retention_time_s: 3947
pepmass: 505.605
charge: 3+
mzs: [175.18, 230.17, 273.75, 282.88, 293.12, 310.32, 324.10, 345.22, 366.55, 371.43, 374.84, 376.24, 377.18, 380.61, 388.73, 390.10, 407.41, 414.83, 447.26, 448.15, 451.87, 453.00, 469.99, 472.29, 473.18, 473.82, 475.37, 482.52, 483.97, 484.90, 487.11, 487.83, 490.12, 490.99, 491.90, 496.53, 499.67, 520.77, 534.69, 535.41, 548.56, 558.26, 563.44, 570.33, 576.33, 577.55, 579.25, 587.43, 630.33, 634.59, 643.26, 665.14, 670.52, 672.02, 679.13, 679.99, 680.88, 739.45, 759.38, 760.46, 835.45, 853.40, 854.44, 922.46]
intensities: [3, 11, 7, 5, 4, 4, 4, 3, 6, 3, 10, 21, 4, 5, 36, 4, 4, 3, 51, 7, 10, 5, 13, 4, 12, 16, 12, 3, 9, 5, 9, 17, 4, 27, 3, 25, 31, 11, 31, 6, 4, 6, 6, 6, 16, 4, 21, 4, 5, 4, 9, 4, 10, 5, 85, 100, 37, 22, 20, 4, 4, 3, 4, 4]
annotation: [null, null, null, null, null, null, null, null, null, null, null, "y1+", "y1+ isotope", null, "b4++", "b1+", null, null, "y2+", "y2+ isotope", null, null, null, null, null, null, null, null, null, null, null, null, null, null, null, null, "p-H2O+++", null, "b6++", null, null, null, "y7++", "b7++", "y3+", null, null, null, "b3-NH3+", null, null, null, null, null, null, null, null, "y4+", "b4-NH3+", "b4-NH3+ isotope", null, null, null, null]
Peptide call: [TMT6plex]-C[Carbamidomethyl]RTEYEAK[TMT6plex]
Match confidence: very high
Modified residues: a TMT 6/10/11-plex tag on the N-terminus, carbamidomethylation on C1 and a TMT 6/10/11-plex tag on K8
Formula: C59[13C]8H109N15[15N]2O20S
Explained intensity: 31%
Bond coverage: 5 of 7
Protein: Polyadenylate-binding protein-interacting protein 1 (Paip1, A0A0G2JVP5)
Organism: Rattus norvegicus
Observed mass: 1513.793 Da
Stretches of unproven order: R2-E4

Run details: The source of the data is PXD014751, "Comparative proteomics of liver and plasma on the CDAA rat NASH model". The sample analysed here came from Rattus norvegicus. Sample conditions: strain: Han Wistar (RjHan:WI); time: 12 weeks on diet; diet: CDAA and CSAA animals mixed in one TMT plex. Digestion: trypsin. Precursors were fragmented using CID; instrument: Orbitrap Fusion Lumos. MS2 resolution: low (0.5 m/z tolerance).